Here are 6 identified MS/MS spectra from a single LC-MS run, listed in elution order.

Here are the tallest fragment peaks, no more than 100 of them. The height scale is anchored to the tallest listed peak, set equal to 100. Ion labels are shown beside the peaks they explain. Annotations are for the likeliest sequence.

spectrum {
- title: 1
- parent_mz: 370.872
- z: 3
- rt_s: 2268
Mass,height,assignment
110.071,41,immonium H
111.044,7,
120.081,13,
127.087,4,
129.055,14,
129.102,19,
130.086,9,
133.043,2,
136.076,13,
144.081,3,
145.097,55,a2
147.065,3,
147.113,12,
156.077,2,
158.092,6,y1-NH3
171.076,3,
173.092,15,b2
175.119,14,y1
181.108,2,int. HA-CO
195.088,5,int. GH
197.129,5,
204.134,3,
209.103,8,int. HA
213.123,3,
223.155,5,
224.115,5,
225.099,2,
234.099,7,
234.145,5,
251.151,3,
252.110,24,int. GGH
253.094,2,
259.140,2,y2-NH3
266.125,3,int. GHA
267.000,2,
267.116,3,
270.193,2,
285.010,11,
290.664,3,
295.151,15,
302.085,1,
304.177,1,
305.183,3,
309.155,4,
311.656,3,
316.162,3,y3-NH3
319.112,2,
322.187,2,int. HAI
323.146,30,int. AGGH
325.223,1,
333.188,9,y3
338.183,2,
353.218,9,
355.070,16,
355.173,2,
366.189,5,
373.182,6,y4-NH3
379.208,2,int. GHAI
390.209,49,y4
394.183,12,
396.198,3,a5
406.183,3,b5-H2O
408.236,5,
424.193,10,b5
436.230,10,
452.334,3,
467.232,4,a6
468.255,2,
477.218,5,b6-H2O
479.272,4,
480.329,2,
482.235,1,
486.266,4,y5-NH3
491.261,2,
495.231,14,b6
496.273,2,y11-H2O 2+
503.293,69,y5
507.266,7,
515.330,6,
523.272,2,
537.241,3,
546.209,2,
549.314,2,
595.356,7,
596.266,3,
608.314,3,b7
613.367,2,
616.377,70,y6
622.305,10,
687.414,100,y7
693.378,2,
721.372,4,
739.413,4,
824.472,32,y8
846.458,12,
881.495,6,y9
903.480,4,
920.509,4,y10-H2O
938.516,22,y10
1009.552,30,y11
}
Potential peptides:
#1 TAGGHAILGGTR [confident, 99%]
Order not fixed by the main ion series: G10-T11

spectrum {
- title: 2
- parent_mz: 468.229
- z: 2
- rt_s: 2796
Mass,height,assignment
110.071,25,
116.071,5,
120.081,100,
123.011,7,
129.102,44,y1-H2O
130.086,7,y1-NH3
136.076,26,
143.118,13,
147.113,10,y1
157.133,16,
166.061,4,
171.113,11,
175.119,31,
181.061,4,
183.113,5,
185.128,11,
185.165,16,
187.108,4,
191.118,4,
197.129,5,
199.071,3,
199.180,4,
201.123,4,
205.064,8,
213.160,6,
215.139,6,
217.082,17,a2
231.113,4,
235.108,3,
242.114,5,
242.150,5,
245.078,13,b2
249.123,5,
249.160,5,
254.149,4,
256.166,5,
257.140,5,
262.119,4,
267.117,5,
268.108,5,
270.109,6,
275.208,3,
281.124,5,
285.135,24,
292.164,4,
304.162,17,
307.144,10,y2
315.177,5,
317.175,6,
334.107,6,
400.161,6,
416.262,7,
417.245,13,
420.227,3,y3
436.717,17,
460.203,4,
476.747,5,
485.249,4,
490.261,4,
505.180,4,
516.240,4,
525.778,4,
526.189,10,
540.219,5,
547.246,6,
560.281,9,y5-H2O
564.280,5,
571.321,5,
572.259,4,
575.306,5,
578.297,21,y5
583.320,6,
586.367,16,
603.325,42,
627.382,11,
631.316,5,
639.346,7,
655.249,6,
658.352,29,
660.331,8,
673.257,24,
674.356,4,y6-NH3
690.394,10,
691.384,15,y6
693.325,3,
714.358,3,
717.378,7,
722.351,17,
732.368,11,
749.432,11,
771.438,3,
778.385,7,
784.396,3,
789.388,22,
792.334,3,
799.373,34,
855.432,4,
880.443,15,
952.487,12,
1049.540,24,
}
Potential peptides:
#1 DELGTLC[+57.0215]K [fairly confident, 90%]
Order not fixed by the main ion series: D1-E2, G4-T5
Apparently also in the isolation window: M[+15.9949]GEWIER (2+, m/z 468.72): y1 175.12, b2 205.06, y2 304.16, b3 334.11, y3 417.25, y4 603.33, y5 732.37, y6 789.39

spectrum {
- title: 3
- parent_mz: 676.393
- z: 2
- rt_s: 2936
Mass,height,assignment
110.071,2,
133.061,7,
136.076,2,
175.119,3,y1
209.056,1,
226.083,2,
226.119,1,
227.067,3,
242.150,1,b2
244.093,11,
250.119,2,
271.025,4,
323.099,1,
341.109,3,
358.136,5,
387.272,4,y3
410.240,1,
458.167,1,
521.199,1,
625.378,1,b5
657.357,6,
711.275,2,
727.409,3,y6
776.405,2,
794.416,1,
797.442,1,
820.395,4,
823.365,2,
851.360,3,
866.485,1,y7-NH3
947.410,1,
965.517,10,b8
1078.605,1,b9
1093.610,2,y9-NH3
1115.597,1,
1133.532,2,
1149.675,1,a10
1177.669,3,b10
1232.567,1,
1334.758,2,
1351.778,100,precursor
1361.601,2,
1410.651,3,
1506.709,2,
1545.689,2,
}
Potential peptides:
#1 LQQVRPQDIVR [fairly confident, 90%]
Order not fixed by the main ion series: L1-Q2, Q3-R5, P6-D8

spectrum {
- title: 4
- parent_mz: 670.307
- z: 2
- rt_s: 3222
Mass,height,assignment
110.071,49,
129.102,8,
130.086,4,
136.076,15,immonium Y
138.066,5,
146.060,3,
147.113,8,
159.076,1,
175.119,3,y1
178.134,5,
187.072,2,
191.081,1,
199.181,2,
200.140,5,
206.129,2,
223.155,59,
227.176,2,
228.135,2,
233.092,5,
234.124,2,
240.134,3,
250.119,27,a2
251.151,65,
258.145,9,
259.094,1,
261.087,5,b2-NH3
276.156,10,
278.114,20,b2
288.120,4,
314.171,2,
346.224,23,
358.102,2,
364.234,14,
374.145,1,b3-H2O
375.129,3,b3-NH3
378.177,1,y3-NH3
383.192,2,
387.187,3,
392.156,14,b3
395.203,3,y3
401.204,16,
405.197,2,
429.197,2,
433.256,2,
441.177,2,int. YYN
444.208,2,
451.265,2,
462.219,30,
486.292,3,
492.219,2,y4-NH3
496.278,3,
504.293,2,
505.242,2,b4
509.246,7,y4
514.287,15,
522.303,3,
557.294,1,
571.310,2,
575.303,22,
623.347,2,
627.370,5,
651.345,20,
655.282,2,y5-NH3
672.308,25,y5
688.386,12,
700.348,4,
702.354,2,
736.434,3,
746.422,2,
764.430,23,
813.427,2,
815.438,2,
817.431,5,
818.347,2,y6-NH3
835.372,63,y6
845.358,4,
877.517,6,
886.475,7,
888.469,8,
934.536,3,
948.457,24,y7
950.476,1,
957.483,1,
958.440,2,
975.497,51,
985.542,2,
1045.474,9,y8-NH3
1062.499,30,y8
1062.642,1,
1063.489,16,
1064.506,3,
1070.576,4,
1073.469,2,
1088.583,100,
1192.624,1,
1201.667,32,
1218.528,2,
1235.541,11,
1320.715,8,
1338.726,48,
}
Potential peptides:
#1 NYNIYYNYGR [confident, 99%]
Order not fixed by the main ion series: N1-Y2, Y8-G9

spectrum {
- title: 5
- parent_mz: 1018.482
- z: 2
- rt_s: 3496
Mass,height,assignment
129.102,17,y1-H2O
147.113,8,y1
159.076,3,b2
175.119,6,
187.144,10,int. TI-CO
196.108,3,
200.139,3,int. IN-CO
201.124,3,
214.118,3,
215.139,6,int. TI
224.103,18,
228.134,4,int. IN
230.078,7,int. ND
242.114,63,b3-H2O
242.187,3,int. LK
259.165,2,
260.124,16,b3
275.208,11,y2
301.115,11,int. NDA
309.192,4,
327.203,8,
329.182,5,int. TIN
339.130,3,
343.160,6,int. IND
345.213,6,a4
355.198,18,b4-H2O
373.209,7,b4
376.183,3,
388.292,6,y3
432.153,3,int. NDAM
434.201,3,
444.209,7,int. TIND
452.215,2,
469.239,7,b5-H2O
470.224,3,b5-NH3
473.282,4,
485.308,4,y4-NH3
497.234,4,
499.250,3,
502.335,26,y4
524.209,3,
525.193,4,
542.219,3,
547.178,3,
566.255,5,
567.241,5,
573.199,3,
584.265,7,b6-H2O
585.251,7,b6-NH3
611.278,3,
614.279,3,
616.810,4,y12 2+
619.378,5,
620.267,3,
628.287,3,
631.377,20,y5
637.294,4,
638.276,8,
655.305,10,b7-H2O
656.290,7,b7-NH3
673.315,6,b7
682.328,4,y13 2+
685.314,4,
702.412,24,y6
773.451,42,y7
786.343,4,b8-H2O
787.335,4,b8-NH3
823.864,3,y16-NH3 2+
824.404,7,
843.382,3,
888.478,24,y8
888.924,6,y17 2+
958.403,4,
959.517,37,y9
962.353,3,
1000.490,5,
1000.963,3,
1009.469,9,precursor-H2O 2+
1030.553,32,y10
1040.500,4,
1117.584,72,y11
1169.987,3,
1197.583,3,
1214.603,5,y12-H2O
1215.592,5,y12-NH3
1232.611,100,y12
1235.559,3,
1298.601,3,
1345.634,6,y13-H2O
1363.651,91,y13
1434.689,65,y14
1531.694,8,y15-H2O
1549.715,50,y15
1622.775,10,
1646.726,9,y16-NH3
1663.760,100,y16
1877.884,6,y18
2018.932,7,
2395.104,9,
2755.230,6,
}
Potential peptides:
#1 GTTINDAMDSAADAAENLKK [confident, 99%]
Order not fixed by the main ion series: G1-T2

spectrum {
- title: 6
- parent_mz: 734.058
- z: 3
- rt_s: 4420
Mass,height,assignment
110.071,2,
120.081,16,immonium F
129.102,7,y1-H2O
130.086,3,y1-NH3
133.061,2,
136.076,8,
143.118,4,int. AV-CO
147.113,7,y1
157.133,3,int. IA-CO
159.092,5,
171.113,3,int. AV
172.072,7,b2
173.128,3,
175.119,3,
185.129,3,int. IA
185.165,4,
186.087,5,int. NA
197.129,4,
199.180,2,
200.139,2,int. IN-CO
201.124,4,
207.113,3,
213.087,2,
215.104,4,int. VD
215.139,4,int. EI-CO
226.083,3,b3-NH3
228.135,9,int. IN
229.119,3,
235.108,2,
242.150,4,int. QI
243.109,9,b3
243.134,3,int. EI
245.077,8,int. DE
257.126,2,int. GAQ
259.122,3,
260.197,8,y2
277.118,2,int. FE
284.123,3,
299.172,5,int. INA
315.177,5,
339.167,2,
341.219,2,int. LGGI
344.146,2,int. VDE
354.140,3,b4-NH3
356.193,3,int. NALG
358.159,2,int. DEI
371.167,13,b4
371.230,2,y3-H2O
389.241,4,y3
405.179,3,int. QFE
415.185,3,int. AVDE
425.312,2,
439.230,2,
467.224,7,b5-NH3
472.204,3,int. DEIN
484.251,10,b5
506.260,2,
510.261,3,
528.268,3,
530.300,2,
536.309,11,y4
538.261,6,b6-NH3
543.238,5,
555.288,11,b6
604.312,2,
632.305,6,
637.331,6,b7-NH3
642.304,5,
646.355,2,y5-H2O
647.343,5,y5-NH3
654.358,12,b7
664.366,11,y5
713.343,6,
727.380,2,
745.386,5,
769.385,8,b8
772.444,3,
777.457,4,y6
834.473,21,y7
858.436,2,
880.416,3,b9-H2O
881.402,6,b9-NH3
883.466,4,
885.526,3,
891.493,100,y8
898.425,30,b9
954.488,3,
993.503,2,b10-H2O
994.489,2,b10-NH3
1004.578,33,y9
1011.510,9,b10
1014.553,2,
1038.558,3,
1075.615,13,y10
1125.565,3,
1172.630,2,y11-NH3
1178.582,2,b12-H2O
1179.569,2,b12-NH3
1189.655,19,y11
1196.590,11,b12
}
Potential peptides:
#1 NGAQIAVDEINALGGIQFELK [confident, 99%]
Order not fixed by the main ion series: N1-G2

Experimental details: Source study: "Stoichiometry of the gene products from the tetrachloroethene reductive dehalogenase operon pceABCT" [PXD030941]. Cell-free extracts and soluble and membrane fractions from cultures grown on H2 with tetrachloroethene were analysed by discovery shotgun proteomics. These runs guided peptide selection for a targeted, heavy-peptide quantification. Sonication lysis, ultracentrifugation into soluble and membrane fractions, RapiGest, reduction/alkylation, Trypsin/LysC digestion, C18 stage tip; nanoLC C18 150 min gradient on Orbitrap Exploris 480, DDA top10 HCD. Proteolysis: trypsin. The experiment used Orbitrap Exploris 480 as its mass spectrometer.